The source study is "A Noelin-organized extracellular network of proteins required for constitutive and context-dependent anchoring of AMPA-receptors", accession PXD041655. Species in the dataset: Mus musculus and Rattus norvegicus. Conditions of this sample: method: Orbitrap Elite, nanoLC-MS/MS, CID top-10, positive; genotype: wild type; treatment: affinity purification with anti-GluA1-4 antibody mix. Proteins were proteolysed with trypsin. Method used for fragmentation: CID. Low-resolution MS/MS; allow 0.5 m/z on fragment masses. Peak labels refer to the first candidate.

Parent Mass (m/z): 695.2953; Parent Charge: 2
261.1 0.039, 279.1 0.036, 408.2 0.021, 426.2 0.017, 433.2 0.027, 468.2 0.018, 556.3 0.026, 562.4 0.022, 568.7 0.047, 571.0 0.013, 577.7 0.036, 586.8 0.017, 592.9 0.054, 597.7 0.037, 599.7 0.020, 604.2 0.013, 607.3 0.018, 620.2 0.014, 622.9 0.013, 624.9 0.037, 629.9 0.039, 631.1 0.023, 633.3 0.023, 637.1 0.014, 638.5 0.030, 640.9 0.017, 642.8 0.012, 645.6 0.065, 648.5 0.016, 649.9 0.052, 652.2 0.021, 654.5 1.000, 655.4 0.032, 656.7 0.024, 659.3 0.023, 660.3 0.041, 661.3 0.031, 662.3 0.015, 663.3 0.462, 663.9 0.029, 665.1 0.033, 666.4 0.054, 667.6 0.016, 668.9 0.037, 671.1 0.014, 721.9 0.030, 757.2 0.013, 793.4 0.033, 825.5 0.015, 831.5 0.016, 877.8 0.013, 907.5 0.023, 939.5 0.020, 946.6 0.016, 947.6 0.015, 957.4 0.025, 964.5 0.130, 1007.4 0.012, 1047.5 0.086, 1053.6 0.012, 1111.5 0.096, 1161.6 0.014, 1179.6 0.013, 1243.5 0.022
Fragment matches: y4 = 433.2 | y5 = 562.4 | y6 = 633.3 | y7 = 793.4 | y8 = 907.5 | y9 = 964.5 | y10 = 1111.5 | y10^2 = 556.3 | y11^2 = 624.9 | b2 = 279.1 | b8 = 957.4 | b11 = 1243.5 | b2-H2O = 261.1 | b3-H2O = 408.2
Top candidate: (+27.99)-IHM(+15.99)GNC(+57.02)AENTAK (high)
Modifications: formylation on the N-terminus, oxidation on M3 and carbamidomethylation on C6
Order taken from the database: N9-A11